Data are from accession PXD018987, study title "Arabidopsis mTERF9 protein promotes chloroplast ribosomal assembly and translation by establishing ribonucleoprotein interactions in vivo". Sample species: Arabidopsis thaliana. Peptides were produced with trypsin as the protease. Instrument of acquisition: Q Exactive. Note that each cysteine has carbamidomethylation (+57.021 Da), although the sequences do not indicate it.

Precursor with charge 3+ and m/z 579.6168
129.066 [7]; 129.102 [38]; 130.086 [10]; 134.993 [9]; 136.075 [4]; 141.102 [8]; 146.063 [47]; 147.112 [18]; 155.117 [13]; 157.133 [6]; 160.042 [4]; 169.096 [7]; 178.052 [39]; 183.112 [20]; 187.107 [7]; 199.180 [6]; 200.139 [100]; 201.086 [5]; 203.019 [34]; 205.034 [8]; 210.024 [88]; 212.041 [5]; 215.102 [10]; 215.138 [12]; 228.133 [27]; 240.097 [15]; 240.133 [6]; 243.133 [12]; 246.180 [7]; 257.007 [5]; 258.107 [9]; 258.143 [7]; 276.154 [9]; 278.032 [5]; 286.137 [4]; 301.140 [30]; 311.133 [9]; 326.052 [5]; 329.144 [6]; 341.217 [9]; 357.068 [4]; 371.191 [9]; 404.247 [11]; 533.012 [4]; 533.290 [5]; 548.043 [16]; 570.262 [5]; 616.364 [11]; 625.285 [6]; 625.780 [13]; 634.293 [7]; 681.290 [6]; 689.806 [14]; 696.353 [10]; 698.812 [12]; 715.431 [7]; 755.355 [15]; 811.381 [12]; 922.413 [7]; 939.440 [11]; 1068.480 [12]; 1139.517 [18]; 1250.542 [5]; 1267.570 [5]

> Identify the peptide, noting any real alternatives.
NLIEQAEQDYEKEK, secure, 99%

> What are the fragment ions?
y1 147.112
y2 276.154
y3 404.247
y4 533.290
y5 696.353
y6 811.381
y7 939.440
y8 1068.480
y9 1139.517
y9²⁺ 570.262
y10 1267.570
y10²⁺ 634.293
y11²⁺ 698.812
y12²⁺ 755.355
b2 228.133
b3 341.217
y1-H2O 129.102
y1-NH3 130.086
y2-H2O 258.143
y7-NH3 922.413
y10-NH3 1250.542
y10-H2O²⁺ 625.285
y10-NH3²⁺ 625.780
y11-H2O²⁺ 689.806
a2 200.139
internal-EQA-H2O 311.133
internal-EQA 329.144
internal-IEQ 371.191
immonium Y 136.075